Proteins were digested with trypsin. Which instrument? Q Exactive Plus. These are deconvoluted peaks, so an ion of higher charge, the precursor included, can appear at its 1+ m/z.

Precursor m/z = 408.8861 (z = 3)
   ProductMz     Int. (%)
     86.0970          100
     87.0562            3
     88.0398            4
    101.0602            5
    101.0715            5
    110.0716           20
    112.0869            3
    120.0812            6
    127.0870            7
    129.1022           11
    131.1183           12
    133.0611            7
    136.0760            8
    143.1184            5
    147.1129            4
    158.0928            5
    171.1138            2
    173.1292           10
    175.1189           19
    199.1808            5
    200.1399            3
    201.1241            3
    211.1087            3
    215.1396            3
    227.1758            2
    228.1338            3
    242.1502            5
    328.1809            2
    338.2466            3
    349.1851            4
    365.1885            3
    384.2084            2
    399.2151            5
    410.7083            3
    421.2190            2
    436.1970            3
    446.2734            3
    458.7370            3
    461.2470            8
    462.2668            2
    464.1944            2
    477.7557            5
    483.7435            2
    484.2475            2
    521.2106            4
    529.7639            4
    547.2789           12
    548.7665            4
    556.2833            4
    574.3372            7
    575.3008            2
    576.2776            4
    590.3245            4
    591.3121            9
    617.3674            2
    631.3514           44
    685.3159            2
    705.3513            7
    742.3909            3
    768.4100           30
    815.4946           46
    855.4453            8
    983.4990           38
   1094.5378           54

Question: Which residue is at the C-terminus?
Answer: Arginine, written R.

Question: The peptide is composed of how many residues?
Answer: 12 residues.

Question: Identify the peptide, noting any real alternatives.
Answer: IQGASHGLNATR, probability 99%

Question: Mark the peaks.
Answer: 175.1189: y1, 461.2470: y4, 631.3514: y6, 768.4100: y7, 855.4453: y8, 983.4990: y10, 556.2833: y11 2+, 242.1502: b2, 158.0928: y1-NH3, 483.7435: y10-NH3 2+, 1094.5378: y11-NH3, 547.2789: y11-H2O 2+, 143.1184: GL-CO internal, 171.1138: GL internal, 200.1399: LN-CO internal, 228.1338: LN internal, 86.0970: immonium L/I, 87.0562: immonium N, 101.0715: immonium Q, 110.0716: immonium H, 112.0869: immonium R-NH3, 484.2475: y10-NH3 2+ isotope

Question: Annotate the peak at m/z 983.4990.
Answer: m/z 983.4990: y10, the last 10 residues (GASHGLNATR), charge 1+.

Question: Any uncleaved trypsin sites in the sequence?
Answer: None present.

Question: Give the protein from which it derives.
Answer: Alpha/beta fold hydrolase (dehH1, A0A0D6HCS9), residues 251 to 262 (other genes whose proteins hold it: 7).

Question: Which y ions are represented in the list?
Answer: y1, y4, y6, y7, y8, y10 and y11.